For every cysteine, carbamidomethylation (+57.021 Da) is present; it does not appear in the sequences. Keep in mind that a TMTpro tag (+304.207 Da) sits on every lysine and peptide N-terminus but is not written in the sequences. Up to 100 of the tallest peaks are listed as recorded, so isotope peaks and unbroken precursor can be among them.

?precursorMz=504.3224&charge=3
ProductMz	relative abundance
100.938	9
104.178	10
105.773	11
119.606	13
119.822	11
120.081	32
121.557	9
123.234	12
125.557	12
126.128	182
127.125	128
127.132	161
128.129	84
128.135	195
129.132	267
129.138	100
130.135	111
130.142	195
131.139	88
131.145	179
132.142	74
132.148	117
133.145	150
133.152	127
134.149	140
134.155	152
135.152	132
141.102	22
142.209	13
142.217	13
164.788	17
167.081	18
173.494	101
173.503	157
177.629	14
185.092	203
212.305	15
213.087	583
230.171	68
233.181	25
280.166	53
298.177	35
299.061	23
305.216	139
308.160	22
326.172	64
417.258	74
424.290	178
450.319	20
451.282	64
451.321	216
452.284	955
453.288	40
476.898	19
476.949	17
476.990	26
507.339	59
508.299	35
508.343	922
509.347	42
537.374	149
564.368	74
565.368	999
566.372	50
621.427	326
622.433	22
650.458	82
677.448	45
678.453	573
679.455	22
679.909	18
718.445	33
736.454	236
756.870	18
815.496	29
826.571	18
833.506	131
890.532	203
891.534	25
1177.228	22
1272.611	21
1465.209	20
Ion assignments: Imm-F = 120.081 | tag reporter = 126.128 | tag reporter = 127.125 | tag reporter = 127.132 | tag reporter = 128.129 | tag reporter = 128.135 | tag reporter = 129.132 | tag reporter = 129.138 | tag reporter = 130.135 | tag reporter = 130.142 | tag reporter = 131.139 | tag reporter = 131.145 | tag reporter = 132.142 | tag reporter = 132.148 | tag reporter = 133.145 | tag reporter = 133.152 | tag reporter = 134.149 | tag reporter = 134.155 | tag reporter = 135.152 | internal-PD-CO = 185.092 | internal-PD = 213.087 | tag ion = 305.216 | internal-LPD = 326.172 | y5^2 = 417.258 | a1 = 424.290 | y1 = 451.321 | b1 = 452.284 | b1 M+1 = 453.288 | y2 = 508.343 | y2 M+1 = 509.347 | a2 = 537.374 | b2 = 565.368 | b2 M+1 = 566.372 | y3 = 621.427 | y3 M+1 = 622.433 | a3 = 650.458 | b3 = 678.453 | b3 M+1 = 679.455 | y4-H2O = 718.445 | y4 = 736.454 | y5-H2O = 815.496 | y5 = 833.506 | b5 = 890.532 | b5 M+1 = 891.534
Best match: FILPDLGK - 0.99
Formula: C60[13C]14H121N11[15N]4O17
Monoisotopic mass: 1509.9416 Da
Mass error: +2.5 ppm
Share of listed intensity explained: 89%
Bond coverage: 7 of 7
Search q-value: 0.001
Organism: Bos taurus
Specificity: one end was not made by the enzyme
Order not fixed by the main ion series: none

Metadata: The sample derives from Mus musculus. Peptides were generated by digestion with trypsin. Recorded with HCD fragmentation (instrument: Orbitrap Fusion).